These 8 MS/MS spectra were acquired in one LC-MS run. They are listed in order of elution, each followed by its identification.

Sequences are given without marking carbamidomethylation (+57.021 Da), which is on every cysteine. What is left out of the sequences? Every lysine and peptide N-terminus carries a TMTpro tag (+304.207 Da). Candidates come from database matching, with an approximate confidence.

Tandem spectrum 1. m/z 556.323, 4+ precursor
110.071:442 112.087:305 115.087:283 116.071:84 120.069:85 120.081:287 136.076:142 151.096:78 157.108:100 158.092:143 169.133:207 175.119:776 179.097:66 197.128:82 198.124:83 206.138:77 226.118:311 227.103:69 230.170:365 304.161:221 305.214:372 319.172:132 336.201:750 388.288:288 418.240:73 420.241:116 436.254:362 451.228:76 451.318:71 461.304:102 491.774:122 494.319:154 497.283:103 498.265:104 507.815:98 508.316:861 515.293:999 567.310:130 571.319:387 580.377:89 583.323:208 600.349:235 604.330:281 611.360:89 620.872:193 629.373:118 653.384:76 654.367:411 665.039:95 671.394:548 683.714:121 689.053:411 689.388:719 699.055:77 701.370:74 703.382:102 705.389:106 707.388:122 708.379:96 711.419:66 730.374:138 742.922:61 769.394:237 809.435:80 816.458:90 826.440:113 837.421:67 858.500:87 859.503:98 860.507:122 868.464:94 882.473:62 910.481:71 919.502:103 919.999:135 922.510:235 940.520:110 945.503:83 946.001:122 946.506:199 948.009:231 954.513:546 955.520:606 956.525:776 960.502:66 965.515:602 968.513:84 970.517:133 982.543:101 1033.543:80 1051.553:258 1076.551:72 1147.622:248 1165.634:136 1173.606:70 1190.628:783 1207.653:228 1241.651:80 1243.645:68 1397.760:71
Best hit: MFKPQPVDRPVGSR - 0.99
Fragment assignments:
ion	m/z
immonium R-NH3	112.087
immonium F	120.081
y1-H2O	157.108
y1-NH3	158.092
y1	175.119
intact tag	305.214
y3	319.172
y6 2+	336.201
y4	418.240
b1	436.254
y9 2+	491.774
y5-H2O	497.283
y5-NH3	498.265
b3 2+	508.316
y5	515.293
b2	583.323
y11 2+	604.330
b5 2+	620.872
y6-H2O	653.384
y6-NH3	654.367
y6	671.394
y7-NH3	769.394
y8-NH3	868.464
y9-NH3	965.515
y9	982.543
y11-NH3	1190.628
y11	1207.653

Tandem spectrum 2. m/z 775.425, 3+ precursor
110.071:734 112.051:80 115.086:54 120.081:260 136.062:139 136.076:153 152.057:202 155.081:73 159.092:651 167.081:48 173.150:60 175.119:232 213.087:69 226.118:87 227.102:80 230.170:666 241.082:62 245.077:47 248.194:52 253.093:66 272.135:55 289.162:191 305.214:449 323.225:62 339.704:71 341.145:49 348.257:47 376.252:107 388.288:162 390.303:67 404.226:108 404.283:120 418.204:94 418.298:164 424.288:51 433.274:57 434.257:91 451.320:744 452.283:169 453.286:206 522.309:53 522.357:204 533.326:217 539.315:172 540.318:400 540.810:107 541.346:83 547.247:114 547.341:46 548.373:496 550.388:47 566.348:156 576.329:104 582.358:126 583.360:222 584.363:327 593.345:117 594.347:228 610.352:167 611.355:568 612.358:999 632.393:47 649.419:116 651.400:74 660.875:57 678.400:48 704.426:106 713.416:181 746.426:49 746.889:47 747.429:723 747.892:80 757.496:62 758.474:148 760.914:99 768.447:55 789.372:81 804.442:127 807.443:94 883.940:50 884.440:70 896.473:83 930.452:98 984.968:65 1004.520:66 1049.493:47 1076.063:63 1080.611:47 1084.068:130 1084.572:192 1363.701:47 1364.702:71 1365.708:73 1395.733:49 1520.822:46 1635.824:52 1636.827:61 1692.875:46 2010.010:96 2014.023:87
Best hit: LDVGN[+0.9840]AEVKLEEENR - 0.90
Fragment assignments:
ion	m/z
y1	175.119
y2-NH3	272.135
y2	289.162
intact tag	305.214
a1	390.303
y3	418.204
b1	418.298
b2	533.326
y4	547.247
b3	632.393
y8 2+	660.875
y10 2+	760.914
b9 2+	768.447
y6	789.372
b5	804.442
y13 2+	896.473
b7	1004.520
y10	1520.822
y12	1692.875

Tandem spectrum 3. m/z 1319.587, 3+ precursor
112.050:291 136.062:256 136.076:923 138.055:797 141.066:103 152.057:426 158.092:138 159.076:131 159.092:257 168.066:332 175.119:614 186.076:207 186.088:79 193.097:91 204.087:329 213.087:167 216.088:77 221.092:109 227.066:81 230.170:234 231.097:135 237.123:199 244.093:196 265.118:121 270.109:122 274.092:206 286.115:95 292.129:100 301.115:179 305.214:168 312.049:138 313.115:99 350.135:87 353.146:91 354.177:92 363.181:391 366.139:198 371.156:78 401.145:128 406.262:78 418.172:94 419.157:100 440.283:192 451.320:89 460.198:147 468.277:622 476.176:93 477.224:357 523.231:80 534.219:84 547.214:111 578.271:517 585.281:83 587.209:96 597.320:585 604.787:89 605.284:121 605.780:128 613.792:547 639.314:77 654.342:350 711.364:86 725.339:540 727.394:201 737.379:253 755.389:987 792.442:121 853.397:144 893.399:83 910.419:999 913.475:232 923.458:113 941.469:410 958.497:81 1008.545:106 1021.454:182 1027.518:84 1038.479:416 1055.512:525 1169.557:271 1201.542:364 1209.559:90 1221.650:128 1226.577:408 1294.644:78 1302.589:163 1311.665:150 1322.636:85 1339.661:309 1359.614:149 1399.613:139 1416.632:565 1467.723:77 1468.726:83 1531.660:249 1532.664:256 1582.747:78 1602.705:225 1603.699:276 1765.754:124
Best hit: YEGTWNNGLQDGYGTETYADGGTYQGQFTNGMR at M+1 - 0.99
Fragment assignments:
ion	m/z
immonium Y	136.076
internal-GT-H2O	141.066
y1-NH3	158.092
internal-GT	159.076
immonium W	159.092
y1	175.119
internal-QG	186.088
internal-GY-CO	193.097
internal-TE-H2O	213.087
internal-GY	221.092
internal-TE	231.097
internal-TY-CO	237.123
internal-QD	244.093
internal-TY	265.118
internal-NNG	286.115
internal-YQ	292.129
internal-QDG	301.115
intact tag	305.214
internal-YAD	350.135
y3	363.181
a1	440.283
y4-NH3	460.198
b1	468.277
y4	477.224
y5	578.271
b2	597.320
b3	654.342
y6	725.339
a4	727.394
b4-H2O	737.379
b4	755.389
y7	853.397
y8-NH3	893.399
y8	910.419
a5	913.475
b5-H2O	923.458
b5	941.469
y9-NH3	1021.454
a6	1027.518
y9	1038.479
b6	1055.512
b7	1169.557
y10	1201.542
b8-NH3	1209.559
b8	1226.577
y11	1302.589
a9	1311.665
b9-NH3	1322.636
b9	1339.661
y12	1359.614
y13-NH3	1399.613
y13	1416.632
b10	1467.723
b10 13C	1468.726
y14	1531.660
y14 13C	1532.664
b11	1582.747
y15	1602.705
y15 13C	1603.699
y16	1765.754

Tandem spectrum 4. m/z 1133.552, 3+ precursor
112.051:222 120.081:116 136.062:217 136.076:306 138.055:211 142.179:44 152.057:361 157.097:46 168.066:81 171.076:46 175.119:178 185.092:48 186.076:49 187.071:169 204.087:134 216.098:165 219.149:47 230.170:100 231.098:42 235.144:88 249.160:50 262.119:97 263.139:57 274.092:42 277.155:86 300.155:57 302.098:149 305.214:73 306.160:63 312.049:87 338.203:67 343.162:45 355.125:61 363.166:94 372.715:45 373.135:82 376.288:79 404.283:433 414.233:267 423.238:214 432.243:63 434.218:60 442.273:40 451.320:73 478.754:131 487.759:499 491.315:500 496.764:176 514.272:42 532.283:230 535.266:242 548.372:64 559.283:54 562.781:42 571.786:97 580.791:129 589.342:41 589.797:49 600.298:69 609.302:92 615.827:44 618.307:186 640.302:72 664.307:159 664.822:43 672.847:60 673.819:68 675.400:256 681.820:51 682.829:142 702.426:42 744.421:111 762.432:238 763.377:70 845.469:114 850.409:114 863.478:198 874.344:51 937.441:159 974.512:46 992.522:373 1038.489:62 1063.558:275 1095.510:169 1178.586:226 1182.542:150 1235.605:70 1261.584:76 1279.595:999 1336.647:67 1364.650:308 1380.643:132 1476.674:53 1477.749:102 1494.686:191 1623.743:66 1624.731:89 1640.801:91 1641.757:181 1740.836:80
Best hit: VSPSSTEADGELYVFNTP[+15.9949]SGTSSVETQMR at M+2 - 0.90
Fragment assignments:
ion	m/z
immonium F	120.081
immonium Y	136.076
y1	175.119
internal-GEL	300.155
internal-DGE	302.098
intact tag	305.214
y2	306.160
internal-FNT	363.166
internal-EADG	373.135
a1	376.288
b1	404.283
y3	434.218
b2	491.315
y4	535.266
y5	664.307
b4	675.400
b5-H2O	744.421
b5	762.432
y6	763.377
b6-H2O	845.469
y7	850.409
b6	863.478
y8	937.441
b7-H2O	974.512
b7	992.522
y9	1038.489
b8	1063.558
y10	1095.510
b9	1178.586
y11	1182.542
b10	1235.605
a11	1336.647
b11	1364.650
b13	1640.801

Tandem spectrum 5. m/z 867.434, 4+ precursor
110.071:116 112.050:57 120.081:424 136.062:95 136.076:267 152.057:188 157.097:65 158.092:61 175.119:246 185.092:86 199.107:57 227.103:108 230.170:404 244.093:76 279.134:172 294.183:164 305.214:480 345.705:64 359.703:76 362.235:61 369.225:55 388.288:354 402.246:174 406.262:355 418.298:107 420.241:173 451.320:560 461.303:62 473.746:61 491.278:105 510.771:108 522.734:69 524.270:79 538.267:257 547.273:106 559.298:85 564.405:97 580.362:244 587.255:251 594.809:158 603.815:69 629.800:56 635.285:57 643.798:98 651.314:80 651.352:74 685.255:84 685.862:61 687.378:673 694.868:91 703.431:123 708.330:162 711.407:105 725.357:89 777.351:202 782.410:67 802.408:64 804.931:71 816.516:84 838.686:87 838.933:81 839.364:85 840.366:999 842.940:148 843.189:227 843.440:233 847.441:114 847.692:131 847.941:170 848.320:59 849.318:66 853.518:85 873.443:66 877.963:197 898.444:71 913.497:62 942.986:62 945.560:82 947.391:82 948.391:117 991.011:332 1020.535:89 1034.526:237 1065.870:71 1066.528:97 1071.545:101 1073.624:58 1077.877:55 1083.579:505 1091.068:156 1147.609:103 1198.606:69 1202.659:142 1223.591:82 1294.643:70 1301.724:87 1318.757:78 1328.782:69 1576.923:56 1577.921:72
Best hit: RGS[+79.9663]MNNELLSPEFGPVRDPLADGVEGLGR - 0.98
Fragment assignments:
ion	m/z
immonium F	120.081
y1-NH3	158.092
y1	175.119
internal-ADG	244.093
b3-H3PO4 2+	294.183
intact tag	305.214
b4-H3PO4 2+	359.703
y4	402.246
b6-H3PO4 2+	473.746
b6 2+	522.734
b7-H3PO4 2+	538.267
b7 2+	587.255
b8-H3PO4 2+	594.809
b8-NH3 2+	635.285
b8 2+	643.798
b9-H3PO4 2+	651.352
y7	687.378
b10-H3PO4 2+	694.868
y8	802.408
precursor-H3PO4 4+	842.940
precursor-H3PO4 4+ 13C	843.189
precursor-H3PO4 4+ 13C2	843.440
y9	873.443
y17 2+	877.963
y19 2+	991.011
y20 2+	1034.526
y11	1083.579
y21 2+	1091.068
y22 2+	1147.609
y12	1198.606

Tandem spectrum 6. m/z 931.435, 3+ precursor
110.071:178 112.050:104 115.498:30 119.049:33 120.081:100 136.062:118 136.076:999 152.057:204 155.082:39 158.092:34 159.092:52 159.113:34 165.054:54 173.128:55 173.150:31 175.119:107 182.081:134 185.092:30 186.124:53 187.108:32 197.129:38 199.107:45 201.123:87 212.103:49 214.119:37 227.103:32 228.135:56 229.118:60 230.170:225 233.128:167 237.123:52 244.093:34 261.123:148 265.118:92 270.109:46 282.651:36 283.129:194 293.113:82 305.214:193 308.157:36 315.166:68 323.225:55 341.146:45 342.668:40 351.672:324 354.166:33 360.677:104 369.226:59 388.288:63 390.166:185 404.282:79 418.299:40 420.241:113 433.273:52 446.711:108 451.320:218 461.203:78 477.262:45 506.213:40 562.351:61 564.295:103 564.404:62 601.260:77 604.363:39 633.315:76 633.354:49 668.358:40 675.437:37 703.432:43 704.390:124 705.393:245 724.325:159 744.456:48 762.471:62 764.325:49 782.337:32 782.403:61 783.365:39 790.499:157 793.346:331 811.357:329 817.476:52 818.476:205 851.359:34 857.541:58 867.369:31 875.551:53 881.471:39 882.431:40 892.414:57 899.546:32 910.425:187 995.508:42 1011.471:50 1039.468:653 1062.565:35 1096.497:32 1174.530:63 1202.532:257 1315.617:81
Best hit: DGSCSVEYIPYEAGTYSLNVTY - 0.99
Fragment assignments:
ion	m/z
immonium Y	136.076
y1	182.081
y2-H2O	265.118
y2	283.129
intact tag	305.214
internal-SLN	315.166
internal-PYE	390.166
b1	420.241
internal-PYEA	461.203
b2	477.262
b3	564.295
b4	724.325
a5	783.365
b5-H2O	793.346
b5	811.357
a6	882.431
b6-H2O	892.414
b6	910.425
a7	1011.471
b7	1039.468
a8	1174.530
b8	1202.532
b9	1315.617

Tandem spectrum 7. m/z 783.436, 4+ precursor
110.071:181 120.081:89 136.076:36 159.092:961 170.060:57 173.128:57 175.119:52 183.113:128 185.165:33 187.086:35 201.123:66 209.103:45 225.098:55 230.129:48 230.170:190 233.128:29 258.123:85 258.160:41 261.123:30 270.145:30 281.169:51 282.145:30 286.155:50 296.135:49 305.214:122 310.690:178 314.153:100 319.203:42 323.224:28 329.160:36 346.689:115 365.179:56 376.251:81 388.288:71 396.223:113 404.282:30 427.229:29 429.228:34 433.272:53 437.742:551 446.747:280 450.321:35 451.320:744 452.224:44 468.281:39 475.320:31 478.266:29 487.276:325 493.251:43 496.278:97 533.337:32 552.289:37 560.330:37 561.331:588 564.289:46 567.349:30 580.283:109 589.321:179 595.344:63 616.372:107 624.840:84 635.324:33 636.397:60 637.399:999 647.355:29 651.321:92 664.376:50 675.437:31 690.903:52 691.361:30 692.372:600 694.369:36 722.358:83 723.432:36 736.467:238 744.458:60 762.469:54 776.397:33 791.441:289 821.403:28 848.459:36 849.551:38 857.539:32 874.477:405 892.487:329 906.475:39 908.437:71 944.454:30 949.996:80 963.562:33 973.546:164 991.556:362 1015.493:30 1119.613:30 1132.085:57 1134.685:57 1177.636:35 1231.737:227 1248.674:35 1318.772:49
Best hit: AGQMVTVWAAGAGVAHSPPSTLVWK at M+1 - 0.99
Fragment assignments:
ion	m/z
immonium H	110.071
immonium W	159.092
internal-VT-CO	173.128
internal-VT-H2O	183.113
internal-VT	201.123
internal-AH	209.103
internal-HS	225.098
internal-WA-CO	230.129
internal-WA	258.123
internal-VW-CO	258.160
internal-SPP	282.145
internal-VW	286.155
internal-AHS	296.135
intact tag	305.214
y2-NH3 2+	310.690
y2 2+	319.203
internal-WAA	329.160
b1	376.251
b2	433.272
y1	451.320
internal-PPSTL	496.278
a3	533.337
b3	561.331
internal-PPSTLV	595.344
y8 2+	616.372
y2	637.399
a4	664.376
b4	692.372
y3	736.467
b5	791.441
y4	849.551
b6-H2O	874.477
b6	892.487
b16 2+	906.475
b17 2+	949.996
a7	963.562
b7-H2O	973.546
b7	991.556
y19 2+	1119.613
b21-H2O 2+	1132.085
y7	1134.685
b8	1177.636
y8	1231.737
b9	1248.674
y9	1318.772

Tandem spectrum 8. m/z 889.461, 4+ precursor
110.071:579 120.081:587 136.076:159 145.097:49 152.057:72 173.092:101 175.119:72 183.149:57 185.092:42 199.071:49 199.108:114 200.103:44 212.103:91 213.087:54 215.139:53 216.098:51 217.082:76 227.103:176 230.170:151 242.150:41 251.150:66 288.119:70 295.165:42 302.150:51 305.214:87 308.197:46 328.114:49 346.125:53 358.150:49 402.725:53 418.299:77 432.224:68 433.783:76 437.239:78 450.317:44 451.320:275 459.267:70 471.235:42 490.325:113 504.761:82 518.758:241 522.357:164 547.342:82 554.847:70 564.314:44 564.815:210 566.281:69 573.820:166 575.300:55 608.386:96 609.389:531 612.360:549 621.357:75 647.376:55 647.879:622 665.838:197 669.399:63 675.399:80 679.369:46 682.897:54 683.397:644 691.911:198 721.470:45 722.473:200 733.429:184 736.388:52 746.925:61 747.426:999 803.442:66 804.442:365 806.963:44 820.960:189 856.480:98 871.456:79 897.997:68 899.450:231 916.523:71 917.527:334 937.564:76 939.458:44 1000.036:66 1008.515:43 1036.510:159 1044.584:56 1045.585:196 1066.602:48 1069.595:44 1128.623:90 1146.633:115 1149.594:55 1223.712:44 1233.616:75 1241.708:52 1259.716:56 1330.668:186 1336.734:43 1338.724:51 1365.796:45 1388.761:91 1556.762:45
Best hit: KEIEDAAQFATADPEPPLEELGYHIY - 0.99
Fragment assignments:
ion	m/z
immonium H	110.071
immonium F	120.081
immonium Y	136.076
internal-AT-CO	145.097
internal-AT	173.092
internal-DP-CO	185.092
internal-PE-CO	199.108
internal-AQ	200.103
internal-DP	213.087
internal-PE	227.103
internal-HI	251.150
internal-TAD	288.119
y2	295.165
intact tag	305.214
internal-PPL	308.197
internal-GYH	358.150
y3	432.224
b2 2+	433.783
internal-EPPL	437.239
internal-LGYH	471.235
b3 2+	490.325
b4 2+	554.847
internal-PPLEE	566.281
b5 2+	612.360
b6 2+	647.879
y11 2+	665.838
internal-PPLEEL	679.369
b7 2+	683.397
b8 2+	747.426
b9 2+	820.960
b10 2+	856.480
b11-H2O 2+	897.997
b13 2+	1000.036
b5	1223.712
y10	1233.616
y11	1330.668
b7	1365.796
y13	1556.762

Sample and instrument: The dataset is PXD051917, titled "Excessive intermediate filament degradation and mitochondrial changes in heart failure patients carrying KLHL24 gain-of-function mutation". Organism(s): Homo sapiens. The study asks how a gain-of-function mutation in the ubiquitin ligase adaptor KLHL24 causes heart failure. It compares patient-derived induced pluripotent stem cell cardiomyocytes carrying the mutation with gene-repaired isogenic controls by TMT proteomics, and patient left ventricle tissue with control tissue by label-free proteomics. Proteolysis: trypsin. The fragmentation method was HCD, and the measurements were made on Orbitrap Exploris 480.